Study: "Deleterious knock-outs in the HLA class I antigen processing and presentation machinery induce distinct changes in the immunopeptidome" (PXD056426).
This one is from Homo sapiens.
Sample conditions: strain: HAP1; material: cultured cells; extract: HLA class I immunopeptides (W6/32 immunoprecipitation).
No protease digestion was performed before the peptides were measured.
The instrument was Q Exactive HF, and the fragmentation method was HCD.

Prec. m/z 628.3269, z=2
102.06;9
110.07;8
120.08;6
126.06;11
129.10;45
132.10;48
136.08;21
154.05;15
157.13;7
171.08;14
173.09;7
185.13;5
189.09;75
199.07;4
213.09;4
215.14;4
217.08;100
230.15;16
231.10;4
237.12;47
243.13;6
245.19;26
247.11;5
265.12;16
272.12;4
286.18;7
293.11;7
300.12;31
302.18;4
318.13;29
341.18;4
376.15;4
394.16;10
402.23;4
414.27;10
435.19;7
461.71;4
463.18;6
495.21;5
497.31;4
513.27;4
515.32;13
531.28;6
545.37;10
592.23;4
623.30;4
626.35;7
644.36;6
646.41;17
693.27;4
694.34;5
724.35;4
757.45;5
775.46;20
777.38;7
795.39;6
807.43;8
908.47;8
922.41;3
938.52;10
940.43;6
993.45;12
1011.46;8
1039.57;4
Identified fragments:
- 132.10: y1 +L
- 245.19: y2 +L
- 545.37: y5 +KTA
- 646.41: y6 +T
- 775.46: y7 +E
- 938.52: y8 +Y
- 1039.57: y9 +T
- 217.08: b2 +SE
- 318.13: b3 +T
- 940.43: b8
- 1011.46: b9 +A
- 757.45: y7-H2O
- 199.07: b2-H2O
- 300.12: b3-H2O
- 463.18: b4-H2O
- 592.23: b5-H2O
- 693.27: b6-H2O
- 922.41: b8-H2O
- 461.71: b8-H2O 2+
- 993.45: b9-H2O
- 189.09: a2
- 157.13: internal AL-CO
- 173.09: internal TA
- 185.13: internal AL
- 213.09: internal ET-H2O
- 230.15: internal TK
- 231.10: internal ET
- 237.12: internal TY-CO
- 247.11: internal TY-H2O
- 265.12: internal TY
- 286.18: internal TAL
- 293.11: internal YE
- 376.15: internal ETY-H2O
- 394.16: internal ETY
- 402.23: internal TKTA
- 414.27: internal KTAL
- 495.21: internal TYET
- 102.06: immonium E
- 136.08: immonium Y
Call: SETYETKTALL (confidence 0.99)
Monoisotopic mass: 1254.6343 Da
Precursor mass error: +3.9 ppm
Explained intensity: 75%
Protein: SUN domain-containing protein 2 (SUN2, Q9UH99)
Organism: Homo sapiens
Precursor neutral mass: 1254.639 Da